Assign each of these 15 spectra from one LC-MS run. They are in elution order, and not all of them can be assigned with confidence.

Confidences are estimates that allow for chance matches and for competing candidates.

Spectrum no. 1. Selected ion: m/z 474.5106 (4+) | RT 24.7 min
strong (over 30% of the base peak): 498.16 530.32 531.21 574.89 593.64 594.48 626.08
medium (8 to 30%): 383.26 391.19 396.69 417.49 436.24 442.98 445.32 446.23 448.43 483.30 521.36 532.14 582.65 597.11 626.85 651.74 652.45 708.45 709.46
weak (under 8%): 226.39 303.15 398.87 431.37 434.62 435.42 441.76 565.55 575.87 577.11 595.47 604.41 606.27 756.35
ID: LRLPLDKEPARECAQR
Probability: 0.90
Source protein: Plectin (PLEC, Q15149) | Residues: 1144-1159 | Species: Homo sapiens
Peak annotations:
mz,ion
303.15,y2
383.26,b3
396.69,y10^3+
417.49,y7^2+
483.30,b8^2+
521.36,y9-H2O^2+
530.32,y9^2+
606.27,y5
651.74,y11^2+
708.45,b6 or y12^2+

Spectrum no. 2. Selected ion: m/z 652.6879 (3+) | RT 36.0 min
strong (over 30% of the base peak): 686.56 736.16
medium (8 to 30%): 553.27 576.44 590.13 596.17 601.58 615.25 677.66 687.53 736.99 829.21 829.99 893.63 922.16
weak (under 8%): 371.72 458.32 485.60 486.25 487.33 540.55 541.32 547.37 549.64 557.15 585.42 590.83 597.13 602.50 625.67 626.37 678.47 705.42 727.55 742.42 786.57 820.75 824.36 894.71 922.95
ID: LGEWVGLCKIDREGKPR
Probability: 0.90
Source protein: Small ribosomal subunit protein eS12 (RPS12, P25398) | Residues: 85-101 | Species: Homo sapiens
Peak annotations:
mz,ion
486.25,b4
553.27,y14^3+
585.42,b5
596.17,y15^3+
601.58,y10^2+
615.25,y16^3+
677.66,y12-H2O^2+ or b12-NH3^2+
686.56,y12^2+
736.16,y13^2+
742.42,y6
829.21,y14^2+
893.63,y15^2+
922.16,y16^2+

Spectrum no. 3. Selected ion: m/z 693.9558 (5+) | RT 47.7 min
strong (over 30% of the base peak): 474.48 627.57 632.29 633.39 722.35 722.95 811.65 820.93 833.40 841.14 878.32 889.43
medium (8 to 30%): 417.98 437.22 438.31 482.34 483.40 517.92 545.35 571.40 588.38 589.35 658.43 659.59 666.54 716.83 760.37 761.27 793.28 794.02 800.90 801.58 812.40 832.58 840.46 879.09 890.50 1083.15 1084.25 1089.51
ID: HKNMSVHLSPCFRDVQIGDIVTVGECRPLSK
Probability: 0.90
Source protein: Small ribosomal subunit protein uS17 (RPS11, P62280) | Residues: 106-136 | Species: Homo sapiens
Peak annotations:
mz,ion
417.98,b7^2+
474.48,b8^2+
517.92,b9^2+
545.35,y10^2+
627.57,b16^3+
722.35,b19^3+
760.37,b20^3+ or b13-H2O^2+
794.02,y15^2+
811.65,y22^3+
832.58,y7
878.32,y24^3+
889.43,y8
890.50,y8 iso1
1083.15,b19^2+
1089.51,y10

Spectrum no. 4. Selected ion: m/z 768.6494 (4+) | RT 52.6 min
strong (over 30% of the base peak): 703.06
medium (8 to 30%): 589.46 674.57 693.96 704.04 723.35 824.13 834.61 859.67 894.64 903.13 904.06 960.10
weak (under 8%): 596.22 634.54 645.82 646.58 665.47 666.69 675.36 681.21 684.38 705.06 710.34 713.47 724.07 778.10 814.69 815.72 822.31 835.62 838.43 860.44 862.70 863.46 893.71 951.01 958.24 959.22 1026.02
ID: VKALEEQNELLSAELGGLRAQSADTSWR
Probability: 0.90
Theoretical neutral mass: 3070.5683 Da | Precursor error: +0.0 ppm | Matched intensity: 53% | Source protein: Nestin (NES, P48681) | Residues: 26-53 | Species: Homo sapiens
Peak annotations:
mz,ion
589.46,y10^2+
674.57,y12^2+
703.06,y13^2+
822.31,y7
824.13,y15^2+
834.61,b15^2+
859.67,y16^2+
903.13,y17^2+

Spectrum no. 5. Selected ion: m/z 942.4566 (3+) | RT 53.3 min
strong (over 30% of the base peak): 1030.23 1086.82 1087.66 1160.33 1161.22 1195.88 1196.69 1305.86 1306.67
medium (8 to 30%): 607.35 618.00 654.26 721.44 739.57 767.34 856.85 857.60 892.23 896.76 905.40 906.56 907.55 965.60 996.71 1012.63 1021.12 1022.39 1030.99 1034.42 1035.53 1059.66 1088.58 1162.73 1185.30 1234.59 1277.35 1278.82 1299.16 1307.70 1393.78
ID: SKGYAFIEFASFEDAKEALNSCNKR
Probability: 0.90
Source protein: Nucleolin (NCL, P19338) | Residues: 522-546 | Species: Homo sapiens
Peak annotations:
mz,ion
607.35,y5
654.26,b6
721.44,y6
739.57,y13^2+ or b13^2+
767.34,b7
856.85,y15^2+
892.23,y16^2+
896.76,b16^2+
905.40,y8
965.60,y17^2+
996.71,b18^2+
1030.23,y18^2+
1034.42,y9
1035.53,y9 iso1
1086.82,y19^2+
1160.33,y20^2+
1162.73,y10
1195.88,y21^2+
1277.35,y22^2+
1305.86,y23^2+

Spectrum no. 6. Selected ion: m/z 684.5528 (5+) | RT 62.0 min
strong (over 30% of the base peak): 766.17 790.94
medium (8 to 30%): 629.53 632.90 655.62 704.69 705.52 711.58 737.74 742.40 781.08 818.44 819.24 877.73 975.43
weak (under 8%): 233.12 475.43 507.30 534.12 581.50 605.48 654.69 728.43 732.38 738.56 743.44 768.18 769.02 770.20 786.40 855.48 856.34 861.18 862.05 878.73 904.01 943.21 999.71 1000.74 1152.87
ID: FLVHNVKELEVLLMCNKSYCAEIAHNVSSK
Probability: 0.90
Source protein: Large ribosomal subunit protein eL32 (RPL32, P62910) | Residues: 77-106 | Species: Homo sapiens
Peak annotations:
mz,ion
233.12,a2
534.12,y5
605.48,b10^2+
704.69,y19^3+ or y13^2+
711.58,b12^2+
737.74,y20^3+
742.40,y7
743.44,y7 iso1
768.18,b13^2+
769.02,y14^2+
818.44,y22^3+
855.48,y8
856.34,y8 iso1
877.73,y16^2+
904.01,y24^3+
943.21,y17^2+
999.71,y18^2+

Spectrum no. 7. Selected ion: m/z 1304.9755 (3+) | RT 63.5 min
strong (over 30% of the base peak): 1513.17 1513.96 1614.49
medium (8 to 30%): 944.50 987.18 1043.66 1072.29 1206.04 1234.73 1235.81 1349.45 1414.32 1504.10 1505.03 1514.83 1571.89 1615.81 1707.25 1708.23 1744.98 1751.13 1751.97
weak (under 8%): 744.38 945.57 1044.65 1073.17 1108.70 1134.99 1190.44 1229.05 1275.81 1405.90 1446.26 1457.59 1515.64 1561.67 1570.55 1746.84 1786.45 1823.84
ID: TQLASWSDPTEETGPVAGILDTETLEKVSITEAMHR
Probability: 0.90
Theoretical neutral mass: 3911.9099 Da | Precursor error: -1.3 ppm | Matched intensity: 36% | Source protein: Plectin (PLEC, Q15149) | Residues: 4402-4437 | Species: Homo sapiens
Peak annotations:
mz,ion
744.38,y6
944.50,y8
945.57,y8 iso1
987.18,y17^2+
1043.66,y9 or y18^2+
1072.29,y19^2+
1206.04,y22^2+
1275.81,y24-H2O^2+
1349.45,y25^2+
1513.17,y28^2+
1514.83,y13
1515.64,y13 iso1
1570.55,y29^2+
1707.25,y31^2+
1744.98,y15

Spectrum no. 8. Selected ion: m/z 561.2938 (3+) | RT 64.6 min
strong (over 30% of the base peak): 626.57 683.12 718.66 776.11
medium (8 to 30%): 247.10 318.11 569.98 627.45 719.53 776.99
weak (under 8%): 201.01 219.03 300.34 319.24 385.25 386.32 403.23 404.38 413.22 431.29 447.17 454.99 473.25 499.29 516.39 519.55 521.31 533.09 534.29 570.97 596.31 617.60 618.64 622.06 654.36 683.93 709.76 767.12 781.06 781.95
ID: MDAILTEAIKACFQK
Probability: 0.90
Source protein: Heterochromatin protein 1-binding protein 3 (HP1BP3, Q5SSJ5) | Residues: 161-175 | Species: Homo sapiens
Peak annotations:
mz,ion
219.03,a2
247.10,b2
318.11,b3
403.23,a4
413.22,b4-H2O
431.29,b4
454.99,y8^2+
519.55,y9^2+
569.98,y10^2+
626.57,y11^2+
683.12,y12^2+
718.66,y13^2+
776.11,y14^2+

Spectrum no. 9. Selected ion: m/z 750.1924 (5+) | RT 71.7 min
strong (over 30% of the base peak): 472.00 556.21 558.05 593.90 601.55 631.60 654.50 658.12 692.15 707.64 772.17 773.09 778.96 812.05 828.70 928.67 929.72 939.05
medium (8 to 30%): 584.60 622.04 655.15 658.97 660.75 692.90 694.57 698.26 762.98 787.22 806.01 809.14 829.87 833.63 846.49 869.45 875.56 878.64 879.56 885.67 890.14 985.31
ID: HISDLYEDLRDGHNLISLLEVLSGDSLPREKGR
Probability: 0.90
Theoretical neutral mass: 3745.9388 Da | Precursor error: -3.5 ppm | Matched intensity: 34% | Source protein: Plectin (PLEC, Q15149) | Residues: 199-231 | Species: Homo sapiens
Peak annotations:
mz,ion
558.05,y10^2+
601.55,y11^2+
622.04,b10^2+
631.60,b16^3+
707.64,y13^2+ or b12^2+
812.05,b21^3+
828.70,y15^2+
833.63,b14^2+
878.64,b23^3+
890.14,b15^2+
928.67,y17^2+
985.31,y18^2+

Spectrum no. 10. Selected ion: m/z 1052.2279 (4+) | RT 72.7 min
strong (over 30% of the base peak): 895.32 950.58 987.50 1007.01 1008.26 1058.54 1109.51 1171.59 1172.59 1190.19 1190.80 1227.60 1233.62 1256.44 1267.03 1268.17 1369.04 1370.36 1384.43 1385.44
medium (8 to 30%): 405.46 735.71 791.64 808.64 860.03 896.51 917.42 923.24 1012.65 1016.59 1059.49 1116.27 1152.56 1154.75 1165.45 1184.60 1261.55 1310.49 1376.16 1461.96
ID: CDFTEDQTAEFK[+42.0106]EAFQLFDRTGDGKILYSQCGDVMR
Probability: 0.50
Runners-up: [+42.0106]-CDFTEDQTAEFKEAFQLFDRTGDGKILYSQCGDVMR - 0.35
Source protein: Myosin light polypeptide 6 (MYL6, P60660) | Residues: 2-37 | Species: Homo sapiens
Peak annotations for the leading candidate:
mz,ion
405.46,y3
735.71,y13^2+
808.64,y7
895.32,y8
896.51,y8 iso1
917.42,y24^3+
923.24,b8-NH3
1012.65,b26^3+
1058.54,y9
1059.49,y9 iso1
1154.75,b19^2+
1171.59,y10
1172.59,y10 iso1
1268.17,b33^3+
1310.49,y23^2+
1369.04,b23^2+
1461.96,b25^2+

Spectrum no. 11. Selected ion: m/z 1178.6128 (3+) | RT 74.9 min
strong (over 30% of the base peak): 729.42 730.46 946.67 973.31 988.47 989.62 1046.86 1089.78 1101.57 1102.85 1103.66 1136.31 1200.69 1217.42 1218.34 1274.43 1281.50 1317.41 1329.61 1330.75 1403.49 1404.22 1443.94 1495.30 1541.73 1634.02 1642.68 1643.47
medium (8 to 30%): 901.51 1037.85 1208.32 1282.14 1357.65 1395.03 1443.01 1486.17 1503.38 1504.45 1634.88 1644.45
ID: HISDLYEDLRDGHNLISLLEVLSGDSLPREK
Probability: 0.90
Theoretical neutral mass: 3532.8162 Da | Precursor error: +0.1 ppm | Matched intensity: 63% | Source protein: Plectin (PLEC, Q15149) | Residues: 199-229 | Species: Homo sapiens
Peak annotations:
mz,ion
729.42,y6 or b6
901.51,y8
946.67,b16^2+
973.31,b8
988.47,y9
989.62,y9 iso1
1037.85,b18-H2O^2+ or b18-NH3^2+
1046.86,b18^2+
1101.57,y10
1102.85,b19^2+
1200.69,y11
1208.32,b21-H2O^2+
1217.42,b21^2+
1281.50,y23^2+
1317.41,b23^2+
1329.61,y12
1357.65,b11
1395.03,y25-NH3^2+ or b25-NH3^2+
1403.49,y25^2+ or b25^2+
1443.01,y13
1503.38,b27^2+
1541.73,y27^2+
1642.68,y29^2+ or y15

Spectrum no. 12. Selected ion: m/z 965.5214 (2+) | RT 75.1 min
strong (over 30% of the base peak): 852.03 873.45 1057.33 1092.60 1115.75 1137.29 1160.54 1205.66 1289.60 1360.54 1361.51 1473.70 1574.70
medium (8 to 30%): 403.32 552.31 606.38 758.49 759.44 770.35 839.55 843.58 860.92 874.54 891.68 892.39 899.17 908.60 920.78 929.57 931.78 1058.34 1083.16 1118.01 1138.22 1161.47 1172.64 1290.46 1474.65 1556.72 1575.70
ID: NIKTIAECLADELINAAK
Probability: 0.90
Source protein: Small ribosomal subunit protein uS7 (RPS5, P46782) | Residues: 165-182 | Species: Homo sapiens
Peak annotations:
mz,ion
403.32,y4
552.31,b5-H2O
758.49,y7
759.44,y7 iso1
770.35,b7
852.03,y16^2+
873.45,y8 or b8
892.39,b17^2+
908.60,y17^2+
1057.33,y10 or b10
1160.54,y11
1161.47,y11 iso1
1172.64,b11
1289.60,y12
1290.46,y12 iso1
1360.54,y13
1361.51,y13 iso1
1473.70,y14
1474.65,y14 iso1
1556.72,y15-H2O
1574.70,y15
1575.70,y15 iso1

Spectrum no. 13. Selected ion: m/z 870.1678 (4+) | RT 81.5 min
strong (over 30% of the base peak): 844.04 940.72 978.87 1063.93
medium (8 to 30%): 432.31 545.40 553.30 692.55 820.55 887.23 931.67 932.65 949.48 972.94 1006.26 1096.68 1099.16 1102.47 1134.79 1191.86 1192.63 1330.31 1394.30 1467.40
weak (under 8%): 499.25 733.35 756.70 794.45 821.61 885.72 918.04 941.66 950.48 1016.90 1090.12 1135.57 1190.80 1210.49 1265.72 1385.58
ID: [-17.0265]-QVLKFTLDCTHPVEDGIMDAANFEQFLQER
Probability: 0.90
Source protein: Large ribosomal subunit protein eL22 (RPL22, P35268) | Residues: 17-46 | Species: Homo sapiens
Peak annotations:
mz,ion
432.31,y3
545.40,y4
692.55,y5
820.55,y6
821.61,y6 iso1
844.04,b23^3+
887.23,b24^3+
931.67,b17-H2O^2+ or y7-H2O
940.72,b17^2+
949.48,y7
950.48,y7 iso1
978.87,b26^3+
1006.26,b18^2+
1063.93,b19^2+
1096.68,y8
1099.16,b20^2+
1134.79,b21^2+
1191.86,b22^2+
1210.49,y9
1467.40,b26^2+

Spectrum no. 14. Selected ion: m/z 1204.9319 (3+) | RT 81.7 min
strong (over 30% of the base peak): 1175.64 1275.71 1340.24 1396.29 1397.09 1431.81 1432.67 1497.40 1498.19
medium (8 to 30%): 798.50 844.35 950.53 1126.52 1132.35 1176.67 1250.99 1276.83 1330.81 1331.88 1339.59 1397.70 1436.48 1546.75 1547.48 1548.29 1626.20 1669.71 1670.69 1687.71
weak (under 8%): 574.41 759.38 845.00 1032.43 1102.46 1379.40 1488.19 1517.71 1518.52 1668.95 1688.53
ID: FQSSAVMALQEASEAYLVGLFEDTNLCAIHAKR
Probability: 0.90
Source protein: Histone H3.2 (H3C15, Q71DI3) | Residues: 85-117 | Species: Homo sapiens
Peak annotations:
mz,ion
759.38,y13^2+
798.50,y7
844.35,y15^2+
950.53,y17^2+
1032.43,y18^2+
1126.52,y10
1132.35,y20^2+
1175.64,y21^2+
1275.71,y23^2+
1330.81,y24-H2O^2+
1339.59,y24^2+
1396.29,y25^2+
1431.81,y26^2+
1488.19,y27-H2O^2+
1497.40,y27^2+
1517.71,y13
1518.52,y13 iso1
1546.75,y28^2+
1626.20,y30^2+
1669.71,y31^2+ or y15-H2O
1687.71,y15
1688.53,y15 iso1

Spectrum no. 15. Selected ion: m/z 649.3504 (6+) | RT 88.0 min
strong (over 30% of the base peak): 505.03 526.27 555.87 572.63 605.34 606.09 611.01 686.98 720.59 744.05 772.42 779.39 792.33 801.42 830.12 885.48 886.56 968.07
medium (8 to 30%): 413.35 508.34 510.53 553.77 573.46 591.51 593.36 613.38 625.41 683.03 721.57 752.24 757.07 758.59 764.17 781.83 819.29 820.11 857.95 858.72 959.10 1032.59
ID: TTSHGRVGATAAVYSAAILEYLTAEVLELAGNASKDLK
Probability: 0.90
Theoretical neutral mass: 3890.0425 Da | Precursor error: +4.2 ppm | Matched intensity: 33%
Peak annotations:
mz,ion
555.87,b12^2+
605.34,b13^2+
686.98,b14^2+
744.05,y14^2+
764.17,y21^3+
801.42,b17^2+
830.12,y16^2+
857.95,b18^2+
968.07,y18^2+
1032.59,y19^2+ or y30^3+

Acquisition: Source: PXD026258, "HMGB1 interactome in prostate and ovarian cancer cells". The analysed material came from Homo sapiens. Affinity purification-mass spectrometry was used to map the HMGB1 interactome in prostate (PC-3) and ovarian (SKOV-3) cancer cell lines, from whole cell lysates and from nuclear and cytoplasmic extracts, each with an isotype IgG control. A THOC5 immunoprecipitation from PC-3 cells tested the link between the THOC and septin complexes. Sample details: material: cancer cells. Proteolytic enzyme: trypsin. Note that the data were acquired on LTQ Orbitrap Velos with CID fragmentation. Fragment tolerance: 0.5 m/z.